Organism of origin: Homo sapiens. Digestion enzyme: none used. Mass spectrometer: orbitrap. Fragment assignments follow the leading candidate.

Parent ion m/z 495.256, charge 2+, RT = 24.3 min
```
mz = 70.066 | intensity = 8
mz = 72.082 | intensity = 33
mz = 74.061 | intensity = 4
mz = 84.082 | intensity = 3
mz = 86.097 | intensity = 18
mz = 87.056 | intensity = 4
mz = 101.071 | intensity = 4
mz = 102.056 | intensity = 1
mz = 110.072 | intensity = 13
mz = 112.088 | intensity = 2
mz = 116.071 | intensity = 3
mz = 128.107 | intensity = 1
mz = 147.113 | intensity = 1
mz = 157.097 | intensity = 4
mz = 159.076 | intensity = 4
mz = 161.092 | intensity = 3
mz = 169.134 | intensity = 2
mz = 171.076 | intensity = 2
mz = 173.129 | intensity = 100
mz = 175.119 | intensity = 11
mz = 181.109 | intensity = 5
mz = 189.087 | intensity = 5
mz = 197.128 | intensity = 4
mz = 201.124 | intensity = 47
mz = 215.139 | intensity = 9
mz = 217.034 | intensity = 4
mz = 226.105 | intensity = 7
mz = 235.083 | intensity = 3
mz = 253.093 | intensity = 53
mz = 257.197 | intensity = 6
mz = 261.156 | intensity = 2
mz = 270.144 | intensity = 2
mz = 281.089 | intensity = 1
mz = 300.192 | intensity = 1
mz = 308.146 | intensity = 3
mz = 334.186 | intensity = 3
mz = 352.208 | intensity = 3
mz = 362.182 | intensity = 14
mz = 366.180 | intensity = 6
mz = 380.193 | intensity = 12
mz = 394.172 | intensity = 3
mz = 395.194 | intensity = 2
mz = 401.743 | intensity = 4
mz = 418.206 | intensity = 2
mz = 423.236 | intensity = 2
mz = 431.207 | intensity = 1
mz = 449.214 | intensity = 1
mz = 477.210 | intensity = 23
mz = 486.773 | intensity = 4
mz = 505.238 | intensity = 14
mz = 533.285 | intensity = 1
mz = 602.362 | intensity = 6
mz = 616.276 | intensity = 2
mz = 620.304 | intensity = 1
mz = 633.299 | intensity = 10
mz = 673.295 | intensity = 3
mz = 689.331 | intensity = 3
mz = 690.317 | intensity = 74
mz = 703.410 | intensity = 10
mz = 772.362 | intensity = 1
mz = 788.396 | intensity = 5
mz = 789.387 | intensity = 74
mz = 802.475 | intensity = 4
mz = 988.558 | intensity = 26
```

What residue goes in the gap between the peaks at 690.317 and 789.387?
That is a gap of 99.070, so it matches valine (V) (residue mass 99.068).

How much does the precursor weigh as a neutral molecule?
Mass (neutral) 988.497 Da, computed as (m/z − 1.00728) × 2.

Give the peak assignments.
175.119  y1
418.206  y3
505.238  y4
633.299  y5
690.317  y6
789.387  y7
395.194  y7^2
201.124  b2
300.192  b3
616.276  y5-17
308.146  y5-18^2
673.295  y6-17
772.362  y7-17
173.129  a2
157.097  int(VG)
72.082  imm(V)
86.097  imm(L/I)
87.056  imm(N)
101.071  imm(Q)
102.056  imm(E)
112.088  imm(R-17)

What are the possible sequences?
- SIVGQSNER (prob. 0.99)

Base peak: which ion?
m/z 173.129, ion a2, the first 2 residues (SI), charge 1+, minus CO.

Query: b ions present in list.
b2 and b3.